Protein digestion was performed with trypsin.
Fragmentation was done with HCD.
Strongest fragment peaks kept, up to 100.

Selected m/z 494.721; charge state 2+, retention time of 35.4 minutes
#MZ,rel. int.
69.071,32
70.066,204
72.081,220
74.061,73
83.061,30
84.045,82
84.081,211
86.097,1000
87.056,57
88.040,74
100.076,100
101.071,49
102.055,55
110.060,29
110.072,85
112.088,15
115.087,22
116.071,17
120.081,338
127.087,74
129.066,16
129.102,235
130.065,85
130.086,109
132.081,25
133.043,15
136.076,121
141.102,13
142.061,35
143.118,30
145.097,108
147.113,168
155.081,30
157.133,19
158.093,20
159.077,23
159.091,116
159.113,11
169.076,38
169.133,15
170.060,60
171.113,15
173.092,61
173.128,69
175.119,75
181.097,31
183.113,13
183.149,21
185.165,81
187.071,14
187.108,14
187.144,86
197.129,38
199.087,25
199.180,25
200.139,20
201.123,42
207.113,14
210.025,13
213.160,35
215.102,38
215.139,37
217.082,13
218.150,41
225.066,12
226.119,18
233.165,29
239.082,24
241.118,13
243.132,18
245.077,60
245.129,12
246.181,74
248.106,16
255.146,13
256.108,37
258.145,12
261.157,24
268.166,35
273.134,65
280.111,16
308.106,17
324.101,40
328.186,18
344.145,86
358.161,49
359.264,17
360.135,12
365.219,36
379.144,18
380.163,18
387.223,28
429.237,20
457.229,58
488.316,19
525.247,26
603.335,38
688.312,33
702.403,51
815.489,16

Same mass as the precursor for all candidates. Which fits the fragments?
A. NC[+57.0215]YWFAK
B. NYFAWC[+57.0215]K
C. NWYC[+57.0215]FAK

Best fit: C

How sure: probable
Marked peaks: 84.081 -> immonium K-NH3, 87.056 -> a(1), 120.081 -> immonium F, 129.102 -> y(1)-H2O, 130.086 -> y(1)-NH3, 133.043 -> immonium C(cam), 136.076 -> immonium Y, 147.113 -> y(1), 159.091 -> immonium W, 200.139 -> y(2)-H2O, 201.123 -> y(2)-NH3, 218.150 -> y(2), 273.134 -> a(2), 365.219 -> y(3), 525.247 -> y(4), 688.312 -> y(5)